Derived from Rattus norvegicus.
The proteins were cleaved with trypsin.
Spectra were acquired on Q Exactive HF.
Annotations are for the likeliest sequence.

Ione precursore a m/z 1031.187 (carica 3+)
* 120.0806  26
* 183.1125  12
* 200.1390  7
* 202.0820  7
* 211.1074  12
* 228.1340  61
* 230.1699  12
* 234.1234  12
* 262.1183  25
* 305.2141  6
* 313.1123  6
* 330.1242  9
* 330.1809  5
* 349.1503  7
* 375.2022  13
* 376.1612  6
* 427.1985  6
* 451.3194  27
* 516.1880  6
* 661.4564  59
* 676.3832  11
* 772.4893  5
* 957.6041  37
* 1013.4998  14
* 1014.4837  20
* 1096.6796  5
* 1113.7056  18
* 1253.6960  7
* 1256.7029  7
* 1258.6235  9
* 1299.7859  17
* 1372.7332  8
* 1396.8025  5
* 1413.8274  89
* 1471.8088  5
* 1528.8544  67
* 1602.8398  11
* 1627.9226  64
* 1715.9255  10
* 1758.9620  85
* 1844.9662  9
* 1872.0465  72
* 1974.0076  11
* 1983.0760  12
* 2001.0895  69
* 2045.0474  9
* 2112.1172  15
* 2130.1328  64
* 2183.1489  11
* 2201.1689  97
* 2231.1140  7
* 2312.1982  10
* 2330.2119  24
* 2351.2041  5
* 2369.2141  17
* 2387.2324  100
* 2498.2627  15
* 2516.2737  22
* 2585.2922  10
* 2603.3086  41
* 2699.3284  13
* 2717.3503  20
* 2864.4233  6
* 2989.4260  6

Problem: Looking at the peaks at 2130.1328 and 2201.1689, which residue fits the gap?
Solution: Spacing 71.0361 -> alanine (A), residue mass 71.0371.

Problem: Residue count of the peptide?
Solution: Residue count: 24.

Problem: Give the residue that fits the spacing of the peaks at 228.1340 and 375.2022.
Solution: Gap 147.0682: phenylalanine (F), residue mass 147.0684.

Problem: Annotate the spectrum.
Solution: [(451.3194, "y1 +K[+304.2071]"), (661.4564, "y3 +PL"), (957.6041, "y6 +PAQ"), (1113.7056, "y7 +R"), (1299.7859, "y8 +W"), (1413.8274, "y9 +N"), (1528.8544, "y10 +D"), (1627.9226, "y11 +V"), (1758.9620, "y12 +M"), (1872.0465, "y13 +L"), (2001.0895, "y14 +E"), (2130.1328, "y15 +E"), (2201.1689, "y16 +A"), (2330.2119, "y17 +E"), (2387.2324, "y18 +G"), (2516.2737, "y19 +E"), (2603.3086, "y20 +S"), (2717.3503, "y21 +N"), (2864.4233, "y22 +F"), (228.1340, "b2 +LN"), (375.2022, "b3 +F"), (772.4893, "y4-NH3"), (1096.6796, "y7-NH3"), (1396.8025, "y9-NH3"), (1983.0760, "y14-H2O"), (2112.1172, "y15-H2O"), (2183.1489, "y16-H2O"), (2312.1982, "y17-H2O"), (2369.2141, "y18-H2O"), (2498.2627, "y19-H2O"), (2585.2922, "y20-H2O"), (2699.3284, "y21-H2O"), (211.1074, "b2-NH3"), (200.1390, "a2"), (202.0820, "internal-NS"), (234.1234, "internal-NF-CO"), (262.1183, "internal-NF"), (349.1503, "internal-FNS"), (376.1612, "internal-NFN"), (120.0806, "immonium F"), (305.2141, "whole tag")]

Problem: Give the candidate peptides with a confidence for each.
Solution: LNFNSEGEAEELMVDNWRPAQPLK[+304.2071] [99%]